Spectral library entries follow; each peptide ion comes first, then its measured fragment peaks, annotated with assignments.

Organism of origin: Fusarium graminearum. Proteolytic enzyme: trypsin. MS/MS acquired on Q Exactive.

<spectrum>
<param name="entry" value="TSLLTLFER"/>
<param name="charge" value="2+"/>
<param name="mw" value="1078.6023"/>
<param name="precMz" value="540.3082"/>
<mz>84.045 86.097 89.061 98.061 116.071 120.081 133.086 143.082 145.061 161.092 171.077 173.129 175.119 187.145 189.087 197.129 199.181 201.123 212.140 215.140 227.176 269.124 277.120 284.161 287.136 302.172 304.162 310.214 328.226 397.246 416.198 434.207 451.230 564.315 621.338 665.363 760.437 778.448 891.533 978.564</mz>
<rel_int>24 1000 61 40 89 28 61 88 29 312 146 82 226 23 313 29 110 51 30 62 59 25 33 459 36 117 37 39 29 27 24 85 197 216 41 896 67 690 312 56</rel_int>
<ann>"imm E-H2O" "imm L/I" "" "" "" "imm F" "" "" "" "a2" "b2-H2O" "internal SL-CO" "y1" "internal LT-CO" "b2" "internal LT-H2O" "internal LL-CO" "internal SL" "" "internal LT" "internal LL" "" "internal FE" "b3-H2O" "y2-NH3" "b3" "y2" "internal LLT-H2O" "internal LLT" "b4-H2O" "" "y3-NH3" "y3" "y4" "" "y5" "y6-H2O" "y6" "y7" "y8"</ann>
</spectrum>
Estimated probability: 0.99